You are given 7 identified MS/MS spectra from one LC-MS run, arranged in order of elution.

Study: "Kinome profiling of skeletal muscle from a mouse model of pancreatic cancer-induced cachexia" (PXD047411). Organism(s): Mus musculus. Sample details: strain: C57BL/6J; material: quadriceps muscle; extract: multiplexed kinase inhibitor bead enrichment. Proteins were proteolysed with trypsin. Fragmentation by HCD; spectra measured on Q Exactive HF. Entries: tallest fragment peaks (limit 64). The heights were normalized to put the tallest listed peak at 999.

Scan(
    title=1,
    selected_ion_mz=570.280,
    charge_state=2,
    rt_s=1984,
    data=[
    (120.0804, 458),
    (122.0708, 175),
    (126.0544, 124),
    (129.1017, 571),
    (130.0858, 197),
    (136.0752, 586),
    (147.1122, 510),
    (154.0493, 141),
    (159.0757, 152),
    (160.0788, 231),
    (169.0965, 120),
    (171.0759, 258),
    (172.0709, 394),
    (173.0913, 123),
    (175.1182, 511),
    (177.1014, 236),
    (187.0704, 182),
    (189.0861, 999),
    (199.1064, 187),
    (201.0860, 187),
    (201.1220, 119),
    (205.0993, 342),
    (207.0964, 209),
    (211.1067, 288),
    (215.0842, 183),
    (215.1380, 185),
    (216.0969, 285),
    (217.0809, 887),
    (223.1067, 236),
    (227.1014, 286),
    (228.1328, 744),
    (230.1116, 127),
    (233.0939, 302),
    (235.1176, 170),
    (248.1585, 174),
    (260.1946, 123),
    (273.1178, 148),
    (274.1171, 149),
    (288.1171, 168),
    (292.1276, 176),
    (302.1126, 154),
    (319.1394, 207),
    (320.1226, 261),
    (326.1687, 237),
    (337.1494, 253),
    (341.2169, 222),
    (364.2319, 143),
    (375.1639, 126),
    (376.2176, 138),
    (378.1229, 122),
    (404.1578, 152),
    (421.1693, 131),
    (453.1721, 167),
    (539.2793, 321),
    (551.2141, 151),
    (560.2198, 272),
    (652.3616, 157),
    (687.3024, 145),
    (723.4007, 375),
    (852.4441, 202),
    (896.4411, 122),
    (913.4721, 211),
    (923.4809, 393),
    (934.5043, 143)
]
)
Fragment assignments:
  129.1017 y(1)-H2O
  130.0858 y(1)-NH3
  136.0752 Y immonium
  147.1122 y(1)
  189.0861 a(2)
  217.0809 b(2)
  248.1585 y(2)
  288.1171 b(3)
  376.2176 y(3)
  539.2793 y(4)
  652.3616 y(5)
  723.4007 y(6)
  852.4441 y(7)
  923.4809 y(8)
Peptide candidates:
* SEAEALYQTK, secure
Matched intensity: 35%
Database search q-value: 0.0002

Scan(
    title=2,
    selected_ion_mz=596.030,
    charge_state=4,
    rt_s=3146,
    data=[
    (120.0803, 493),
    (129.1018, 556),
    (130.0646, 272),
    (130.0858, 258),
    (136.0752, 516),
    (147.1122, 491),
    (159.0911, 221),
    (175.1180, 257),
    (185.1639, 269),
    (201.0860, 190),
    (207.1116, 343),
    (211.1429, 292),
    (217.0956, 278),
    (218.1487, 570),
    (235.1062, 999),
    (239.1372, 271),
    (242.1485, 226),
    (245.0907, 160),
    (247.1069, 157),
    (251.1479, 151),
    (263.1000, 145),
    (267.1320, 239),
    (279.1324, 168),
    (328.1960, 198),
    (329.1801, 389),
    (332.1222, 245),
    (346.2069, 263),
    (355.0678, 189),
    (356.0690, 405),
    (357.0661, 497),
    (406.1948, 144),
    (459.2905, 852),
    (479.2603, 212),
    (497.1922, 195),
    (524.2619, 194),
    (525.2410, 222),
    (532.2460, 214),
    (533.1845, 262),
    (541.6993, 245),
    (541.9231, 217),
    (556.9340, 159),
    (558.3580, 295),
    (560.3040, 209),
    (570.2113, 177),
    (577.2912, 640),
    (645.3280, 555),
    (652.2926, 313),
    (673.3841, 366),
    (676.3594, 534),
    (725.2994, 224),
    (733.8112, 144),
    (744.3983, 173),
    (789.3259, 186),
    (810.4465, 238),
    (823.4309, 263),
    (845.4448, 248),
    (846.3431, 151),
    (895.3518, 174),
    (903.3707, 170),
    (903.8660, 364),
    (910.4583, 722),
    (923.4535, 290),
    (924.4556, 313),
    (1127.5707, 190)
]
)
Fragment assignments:
  129.1018 y(1)-H2O
  130.0858 y(1)-NH3
  136.0752 Y immonium
  147.1122 y(1)
  159.0911 W immonium
  218.1487 y(2)
  328.1960 y(3)-H2O
  329.1801 y(3)-NH3
  346.2069 y(3)
  459.2905 y(4)
  524.2619 b(4)-H2O
  525.2410 b(4)-NH3
  558.3580 y(5)
  570.2113 internal-PDQND
  673.3841 y(6)
  725.2994 b(11)-NH3++
  733.8112 b(11)++
  789.3259 b(12)-NH3++
  846.3431 b(13)-NH3++
  903.3707 b(14)-H2O++
  903.8660 b(14)-NH3++
  1127.5707 y(10)
Peptide candidates:
* QYLHQWTC[Carbamidomethyl]HPDQNDVIQAK, probable
Matched intensity: 36%
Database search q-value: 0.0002
Protein: Nebulin (Neb, A0A571BF58)
Residues: 5049-5067
Species: Mus musculus
Likely interfering peptide: EAFTVIDQNR, 2+, precursor 596.80. Ions: y(1) 175.1180, b(2) 201.0860, y(4) 532.2460, y(5) 645.3280, y(6) 744.3983, y(7) 845.4448

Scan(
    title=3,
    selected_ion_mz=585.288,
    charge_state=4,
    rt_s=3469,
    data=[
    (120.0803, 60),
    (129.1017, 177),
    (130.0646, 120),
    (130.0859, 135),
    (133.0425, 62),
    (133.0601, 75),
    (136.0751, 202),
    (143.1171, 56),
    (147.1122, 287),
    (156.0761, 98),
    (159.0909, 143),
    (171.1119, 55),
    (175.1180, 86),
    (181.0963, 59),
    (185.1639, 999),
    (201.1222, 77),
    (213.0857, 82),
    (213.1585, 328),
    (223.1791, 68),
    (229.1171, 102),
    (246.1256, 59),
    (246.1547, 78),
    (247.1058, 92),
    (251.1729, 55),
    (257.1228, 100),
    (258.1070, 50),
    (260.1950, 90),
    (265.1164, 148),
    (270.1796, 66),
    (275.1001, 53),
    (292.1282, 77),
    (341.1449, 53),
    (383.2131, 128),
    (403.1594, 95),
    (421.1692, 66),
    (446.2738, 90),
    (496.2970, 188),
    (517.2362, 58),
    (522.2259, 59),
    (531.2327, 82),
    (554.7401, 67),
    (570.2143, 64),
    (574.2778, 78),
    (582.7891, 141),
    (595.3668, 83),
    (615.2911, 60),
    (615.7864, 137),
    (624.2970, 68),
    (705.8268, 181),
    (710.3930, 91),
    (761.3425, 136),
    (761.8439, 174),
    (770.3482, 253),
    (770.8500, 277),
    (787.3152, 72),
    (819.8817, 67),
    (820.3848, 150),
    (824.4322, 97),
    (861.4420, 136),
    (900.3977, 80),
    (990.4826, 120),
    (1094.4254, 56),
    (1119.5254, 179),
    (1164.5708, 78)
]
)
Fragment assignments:
  133.0425 C(cam) immonium
  159.0909 W immonium
  175.1180 y(1)
  246.1547 y(2)
  383.2131 y(3)
  496.2970 y(4)
  522.2259 b(8)-H2O++
  531.2327 b(8)++
  574.2778 y(10)-NH3++
  582.7891 y(10)++
  595.3668 y(5)
  710.3930 y(6)
  824.4322 y(7)
  1164.5708 y(10)
Peptide candidates:
* HPLHEWTC[Carbamidomethyl]LPDQNDVIHAR, probable
Matched intensity: 18%
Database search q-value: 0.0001
Protein: Nebulin (Neb, A0A571BF58)
Residues: 3107-3125
Species: Mus musculus

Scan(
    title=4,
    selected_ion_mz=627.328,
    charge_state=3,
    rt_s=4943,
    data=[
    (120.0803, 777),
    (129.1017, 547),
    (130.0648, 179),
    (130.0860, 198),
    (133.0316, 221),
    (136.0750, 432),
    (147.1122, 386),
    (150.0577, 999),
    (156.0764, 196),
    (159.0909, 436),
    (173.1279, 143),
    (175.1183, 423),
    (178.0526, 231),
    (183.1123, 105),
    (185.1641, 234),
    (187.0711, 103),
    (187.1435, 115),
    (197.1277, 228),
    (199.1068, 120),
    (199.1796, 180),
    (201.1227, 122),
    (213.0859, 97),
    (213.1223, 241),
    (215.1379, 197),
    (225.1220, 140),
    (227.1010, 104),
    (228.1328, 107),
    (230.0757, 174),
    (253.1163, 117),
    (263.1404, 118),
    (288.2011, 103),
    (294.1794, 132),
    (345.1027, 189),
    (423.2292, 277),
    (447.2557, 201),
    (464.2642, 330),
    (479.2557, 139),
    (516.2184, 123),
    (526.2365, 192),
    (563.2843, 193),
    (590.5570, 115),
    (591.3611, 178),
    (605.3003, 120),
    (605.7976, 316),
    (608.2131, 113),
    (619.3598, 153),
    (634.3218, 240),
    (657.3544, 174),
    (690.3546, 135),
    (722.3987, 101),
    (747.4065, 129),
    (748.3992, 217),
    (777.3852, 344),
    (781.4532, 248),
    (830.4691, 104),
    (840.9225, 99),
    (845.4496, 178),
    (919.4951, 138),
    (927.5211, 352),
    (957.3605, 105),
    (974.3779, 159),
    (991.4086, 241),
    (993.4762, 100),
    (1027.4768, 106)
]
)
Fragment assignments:
  175.1183 y(1)
  225.1220 b(2)-NH3
  423.2292 y(7)++
  591.3611 b(5)
  619.3598 y(5)
  722.3987 b(6)
  748.3992 y(6)
  781.4532 y(7)-CH4SO
  845.4496 y(7)
Peptide candidates:
* IQIHVMPDTPEIM[Oxidation]LAR, probable
Matched intensity: 14%
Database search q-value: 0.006
Protein: Nebulin (Neb, A0A571BF58)
Residues: 3213-3228
Species: Mus musculus

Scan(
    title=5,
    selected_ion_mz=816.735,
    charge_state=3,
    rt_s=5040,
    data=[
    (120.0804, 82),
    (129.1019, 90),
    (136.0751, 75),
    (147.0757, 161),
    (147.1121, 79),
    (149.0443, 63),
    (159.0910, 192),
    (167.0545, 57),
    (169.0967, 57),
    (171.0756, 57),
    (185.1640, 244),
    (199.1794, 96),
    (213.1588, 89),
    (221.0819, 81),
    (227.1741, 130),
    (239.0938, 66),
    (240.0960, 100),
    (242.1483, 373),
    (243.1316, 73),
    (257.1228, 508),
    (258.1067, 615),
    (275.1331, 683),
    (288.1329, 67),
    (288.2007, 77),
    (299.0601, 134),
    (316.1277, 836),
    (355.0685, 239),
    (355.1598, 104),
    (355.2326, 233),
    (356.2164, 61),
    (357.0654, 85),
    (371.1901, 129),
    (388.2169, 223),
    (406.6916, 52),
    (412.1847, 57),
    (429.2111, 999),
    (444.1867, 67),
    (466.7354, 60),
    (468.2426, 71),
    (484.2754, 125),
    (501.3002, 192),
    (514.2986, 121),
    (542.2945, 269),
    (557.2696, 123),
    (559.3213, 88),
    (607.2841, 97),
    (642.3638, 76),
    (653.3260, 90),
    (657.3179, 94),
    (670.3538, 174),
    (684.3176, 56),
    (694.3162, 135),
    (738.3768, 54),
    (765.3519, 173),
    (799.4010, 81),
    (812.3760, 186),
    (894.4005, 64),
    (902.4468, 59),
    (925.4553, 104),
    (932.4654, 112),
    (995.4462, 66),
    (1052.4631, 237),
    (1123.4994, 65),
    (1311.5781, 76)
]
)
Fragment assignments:
  129.1019 y(1)-H2O
  147.1121 y(1)
  185.1640 a(2)
  213.1588 b(2)
  607.2841 y(6)
  694.3162 y(7)
  765.3519 y(8)
  894.4005 y(9)
  995.4462 y(10)
  1052.4631 y(11)
  1123.4994 y(12)
  1311.5781 y(14)
Peptide candidates:
* VIPAADLSEQISTAGTEASGTGNMK, probable
Matched intensity: 14%
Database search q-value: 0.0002

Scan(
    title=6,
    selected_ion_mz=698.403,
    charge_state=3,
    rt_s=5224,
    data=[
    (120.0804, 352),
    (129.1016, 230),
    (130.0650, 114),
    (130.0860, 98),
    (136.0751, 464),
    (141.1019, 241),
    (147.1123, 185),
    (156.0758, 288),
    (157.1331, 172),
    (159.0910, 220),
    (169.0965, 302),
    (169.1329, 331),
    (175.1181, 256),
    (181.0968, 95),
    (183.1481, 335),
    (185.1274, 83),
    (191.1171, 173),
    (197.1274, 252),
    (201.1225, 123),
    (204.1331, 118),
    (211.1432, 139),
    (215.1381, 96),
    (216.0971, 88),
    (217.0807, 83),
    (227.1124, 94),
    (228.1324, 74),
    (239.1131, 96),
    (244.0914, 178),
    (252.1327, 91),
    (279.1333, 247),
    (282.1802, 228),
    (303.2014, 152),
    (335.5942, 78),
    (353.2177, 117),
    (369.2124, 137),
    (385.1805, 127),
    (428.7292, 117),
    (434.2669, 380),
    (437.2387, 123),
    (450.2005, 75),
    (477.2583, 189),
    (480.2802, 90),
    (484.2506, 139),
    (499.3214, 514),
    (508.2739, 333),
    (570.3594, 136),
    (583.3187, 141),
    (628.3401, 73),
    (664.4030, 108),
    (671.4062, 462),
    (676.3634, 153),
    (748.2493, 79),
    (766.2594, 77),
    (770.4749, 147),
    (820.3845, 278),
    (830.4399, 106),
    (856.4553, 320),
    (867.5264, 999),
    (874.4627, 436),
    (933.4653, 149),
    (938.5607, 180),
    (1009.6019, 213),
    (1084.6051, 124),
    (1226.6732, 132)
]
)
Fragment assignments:
  129.1016 y(1)-H2O
  130.0860 y(1)-NH3
  141.1019 a(2)
  147.1123 y(1)
  157.1331 internal-IA-CO
  169.0965 b(2)
  169.1329 internal-PV-CO
  183.1481 internal-PI-CO
  185.1274 internal-IA
  197.1274 internal-PV
  201.1225 internal-VT
  204.1331 y(2)
  211.1432 internal-PI
  282.1802 internal-PIA
  303.2014 y(3)
  353.2177 internal-PIAA
  369.2124 internal-APVT
  434.2669 y(9)++
  437.2387 internal-PPIE
  480.2802 a(5)
  499.3214 y(5)
  508.2739 b(5)
  570.3594 y(6)
  671.4062 y(7)
  676.3634 b(7)
  770.4749 y(8)
  856.4553 b(9)-H2O
  867.5264 y(9)
  874.4627 b(9)
  938.5607 y(10)
  1009.6019 y(11)
  1084.6051 b(11)
  1226.6732 b(13)
Peptide candidates:
* APPIEPAPTPIAAPVTAPVVGK, secure
Matched intensity: 63%
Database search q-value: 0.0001
Protein: Titin (Ttn, A2ASS6)
Residues: 12824-12845
Species: Mus musculus

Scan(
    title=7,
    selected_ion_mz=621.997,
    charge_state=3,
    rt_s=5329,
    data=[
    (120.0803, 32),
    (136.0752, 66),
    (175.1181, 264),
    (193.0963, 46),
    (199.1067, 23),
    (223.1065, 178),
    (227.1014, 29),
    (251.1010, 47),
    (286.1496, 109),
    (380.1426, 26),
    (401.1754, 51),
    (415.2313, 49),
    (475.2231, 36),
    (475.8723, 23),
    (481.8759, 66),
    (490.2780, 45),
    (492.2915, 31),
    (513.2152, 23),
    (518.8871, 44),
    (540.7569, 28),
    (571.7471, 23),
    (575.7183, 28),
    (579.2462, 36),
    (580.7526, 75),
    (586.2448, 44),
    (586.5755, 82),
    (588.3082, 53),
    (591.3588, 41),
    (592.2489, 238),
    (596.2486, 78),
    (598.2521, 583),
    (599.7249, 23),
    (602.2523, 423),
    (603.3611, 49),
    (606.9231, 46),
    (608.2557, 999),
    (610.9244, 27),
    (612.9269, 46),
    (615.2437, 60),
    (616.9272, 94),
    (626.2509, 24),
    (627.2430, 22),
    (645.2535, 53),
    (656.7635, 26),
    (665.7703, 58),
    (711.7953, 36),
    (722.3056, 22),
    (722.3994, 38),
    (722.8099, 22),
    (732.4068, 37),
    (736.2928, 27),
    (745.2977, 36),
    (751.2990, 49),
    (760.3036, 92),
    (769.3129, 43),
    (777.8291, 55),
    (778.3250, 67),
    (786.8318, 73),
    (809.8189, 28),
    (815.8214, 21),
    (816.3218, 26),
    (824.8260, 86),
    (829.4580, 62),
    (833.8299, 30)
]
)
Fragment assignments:
  175.1181 y(1)
  415.2313 y(7)++
  490.2780 y(4)
  492.2915 b(4)
  591.3588 b(5)
  603.3611 y(5)
  722.3994 b(6)
  732.4068 y(6)
  829.4580 y(7)
Peptide candidates:
* IQIHVMPDTPEIMLAR, probable
Matched intensity: 12%
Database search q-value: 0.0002
Protein: Nebulin (Neb, A0A571BF58)
Residues: 3213-3228
Species: Mus musculus